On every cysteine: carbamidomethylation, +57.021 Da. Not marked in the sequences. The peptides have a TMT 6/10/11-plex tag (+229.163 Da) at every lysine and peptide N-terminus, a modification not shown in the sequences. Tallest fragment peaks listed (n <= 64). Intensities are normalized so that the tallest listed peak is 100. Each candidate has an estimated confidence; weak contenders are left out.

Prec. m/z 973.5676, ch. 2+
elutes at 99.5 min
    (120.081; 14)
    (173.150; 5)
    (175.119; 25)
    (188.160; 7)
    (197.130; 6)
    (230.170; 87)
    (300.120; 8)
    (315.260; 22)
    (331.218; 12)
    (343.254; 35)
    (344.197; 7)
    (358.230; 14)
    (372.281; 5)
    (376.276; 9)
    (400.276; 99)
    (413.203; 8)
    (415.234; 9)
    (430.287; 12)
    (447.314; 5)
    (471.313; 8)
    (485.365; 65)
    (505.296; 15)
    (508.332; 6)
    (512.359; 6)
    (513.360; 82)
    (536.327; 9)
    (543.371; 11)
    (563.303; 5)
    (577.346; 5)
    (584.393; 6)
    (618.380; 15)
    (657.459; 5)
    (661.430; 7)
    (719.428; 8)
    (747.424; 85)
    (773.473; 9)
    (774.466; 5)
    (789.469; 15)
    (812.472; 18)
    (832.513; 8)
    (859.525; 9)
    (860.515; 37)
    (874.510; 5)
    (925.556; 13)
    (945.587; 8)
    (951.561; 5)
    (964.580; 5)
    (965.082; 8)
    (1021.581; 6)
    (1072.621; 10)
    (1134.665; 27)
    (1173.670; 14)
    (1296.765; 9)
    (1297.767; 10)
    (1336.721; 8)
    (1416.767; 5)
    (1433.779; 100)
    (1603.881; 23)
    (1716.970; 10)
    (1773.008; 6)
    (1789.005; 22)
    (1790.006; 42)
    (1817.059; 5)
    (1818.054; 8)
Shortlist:
- LGIPSDLFTPVFAIAR | very high
Chemical formula: C90[13C]4H149N20[15N]O23; Calculated monoisotopic mass: 1945.1240 Da; Precursor error: -1.7 ppm; Explained intensity: 61%; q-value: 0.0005; Residues whose order the peaks leave open: S5-D6, P10-V11, F12-A15
Identified fragments: 1433.779 is y13, 400.276 is b2, 230.170 is cleaved tag, 513.360 is b3, 485.365 is a3, 343.254 is b1, 1134.665 is y10, 175.119 is y1, 1603.881 is y15, 315.260 is a1, 812.472 is b6, 1173.670 is b9, 120.081 is imm F, 925.556 is b7, 1072.621 is b8, 415.234 is int(PVFA), 773.473 is y7, 300.120 is int(PSD), 413.203 is int(IPSD), 1336.721 is y12, 344.197 is int(PVF), 1021.581 is y9, 197.130 is int(PV), 577.346 is y5, 874.510 is y8, 372.281 is a2, 774.466 is y7 13C

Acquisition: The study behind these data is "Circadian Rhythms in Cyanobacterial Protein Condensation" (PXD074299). Sample species: Synechococcus elongatus PCC 7942 = FACHB-805. Protein cleavage by trypsin. Fragmentation: HCD; instrument: Orbitrap Fusion Lumos.